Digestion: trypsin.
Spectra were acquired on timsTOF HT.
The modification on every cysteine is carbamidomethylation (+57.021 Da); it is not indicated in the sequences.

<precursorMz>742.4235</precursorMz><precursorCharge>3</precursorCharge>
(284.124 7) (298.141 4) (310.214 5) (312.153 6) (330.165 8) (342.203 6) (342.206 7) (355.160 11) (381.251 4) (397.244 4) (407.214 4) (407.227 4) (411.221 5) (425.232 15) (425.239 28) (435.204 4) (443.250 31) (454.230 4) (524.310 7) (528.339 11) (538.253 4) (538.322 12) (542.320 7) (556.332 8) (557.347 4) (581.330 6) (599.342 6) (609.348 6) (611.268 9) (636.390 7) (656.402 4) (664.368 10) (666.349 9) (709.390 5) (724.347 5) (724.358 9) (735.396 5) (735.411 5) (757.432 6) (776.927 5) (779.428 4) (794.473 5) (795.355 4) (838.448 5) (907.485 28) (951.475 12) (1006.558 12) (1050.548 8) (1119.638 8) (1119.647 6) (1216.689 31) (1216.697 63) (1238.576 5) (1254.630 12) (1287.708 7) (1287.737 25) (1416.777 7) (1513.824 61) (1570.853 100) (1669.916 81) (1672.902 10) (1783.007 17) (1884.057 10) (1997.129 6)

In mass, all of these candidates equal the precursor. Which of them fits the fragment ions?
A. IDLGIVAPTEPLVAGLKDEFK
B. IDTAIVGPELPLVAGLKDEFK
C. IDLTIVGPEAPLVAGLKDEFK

C

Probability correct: 99%
Ion assignments: GPE internal 284.124, PEA internal 298.141, PLV internal 310.214, DLT internal 330.165, b3 342.203, GPEA internal 355.160, APLV internal 381.251, b4-H2O 425.239, b4 443.250, a5 528.339, y4 538.253, b5-H2O 538.322, b5 556.332, y5 666.349, y14++ 757.432, y15-H2O++ 776.927, y6 779.428, y8 907.485, y9 1006.558, y10 1119.638, y11 1216.697, y12 1287.737, y13 1416.777, y14 1513.824, y15 1570.853, y16 1669.916, y17 1783.007, y18 1884.057, y19 1997.129
Looks chimeric with: VMGFVNILSFDDK (2+), giving b4 435.204, y5 611.268, y6 724.358, y8 951.475, y9 1050.548